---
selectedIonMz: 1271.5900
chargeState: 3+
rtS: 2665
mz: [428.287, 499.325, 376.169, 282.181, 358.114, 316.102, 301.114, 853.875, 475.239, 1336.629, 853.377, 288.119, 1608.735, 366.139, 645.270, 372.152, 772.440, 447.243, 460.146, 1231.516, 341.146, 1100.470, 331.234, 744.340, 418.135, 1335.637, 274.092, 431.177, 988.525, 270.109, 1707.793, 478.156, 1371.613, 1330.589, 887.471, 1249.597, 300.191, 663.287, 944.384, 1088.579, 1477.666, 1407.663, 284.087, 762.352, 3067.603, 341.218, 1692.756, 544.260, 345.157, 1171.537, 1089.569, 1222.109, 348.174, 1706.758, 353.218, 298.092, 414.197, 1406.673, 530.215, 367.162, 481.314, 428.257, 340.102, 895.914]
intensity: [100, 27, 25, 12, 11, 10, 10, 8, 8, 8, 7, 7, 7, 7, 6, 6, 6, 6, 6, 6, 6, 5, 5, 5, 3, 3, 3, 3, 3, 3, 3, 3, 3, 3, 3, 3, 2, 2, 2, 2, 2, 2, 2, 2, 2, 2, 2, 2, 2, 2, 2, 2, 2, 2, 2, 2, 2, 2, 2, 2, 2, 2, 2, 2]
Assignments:
y3+ +IAK: 331.234
y4+ +P: 428.287
y5+ +A: 499.325
y7+ +C[Carbamidomethyl]L: 772.440
y8+ +N[Deamidated]: 887.471
y9+ +T: 988.525
y10+ +T: 1089.569
y11+ +C[Carbamidomethyl]: 1249.597
y12+ +S: 1336.629
y13+ +A: 1407.663
y15+ +SN: 1608.735
y16+ +V: 1707.793
b3+ +DAT: 288.119
b6+ +PMF: 663.287
b7+ +V: 762.352
b13+: 1371.613
b16+ +SYA: 1692.756
b3-H2O+: 270.109
b4-H2O+: 367.162
b6-H2O+: 645.270
b7-H2O+: 744.340
internal-LAP: 282.181
internal-IVS: 300.191
internal-GQD: 301.114
internal-C[Carbamidomethyl]LA: 345.157
internal-APIA: 353.218
internal-AGQD: 372.152
internal-PMF: 376.169
internal-GQDI: 414.197
internal-PMFV: 475.239
Best match: DATPMFVMGVNHASYAGQDIVSNASC[Carbamidomethyl]TTN[Deamidated]C[Carbamidomethyl]LAPIAK
How sure: high
Elemental formula: C161H254N44O55S4
Precursor mass error: +4.4 ppm
Cleavages seen: 17 of 35
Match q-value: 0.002
From protein: Glyceraldehyde-3-phosphate dehydrogenase (gapA, G9BXQ4)
Neutral mass: 3811.748 Da

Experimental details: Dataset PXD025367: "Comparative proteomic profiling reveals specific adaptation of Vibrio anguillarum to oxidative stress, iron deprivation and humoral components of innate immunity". The sample material stems from Vibrio anguillarum. The study examines how the fish pathogen Vibrio anguillarum adapts its proteome to conditions mimicking vibriosis: growth phase, oxidative stress, iron limitation and exposure to salmon serum (complement). Cell pellets and secretomes were profiled by label-free proteomics. Proteins were subjected to digestion with trypsin. Acquired on Q Exactive with HCD.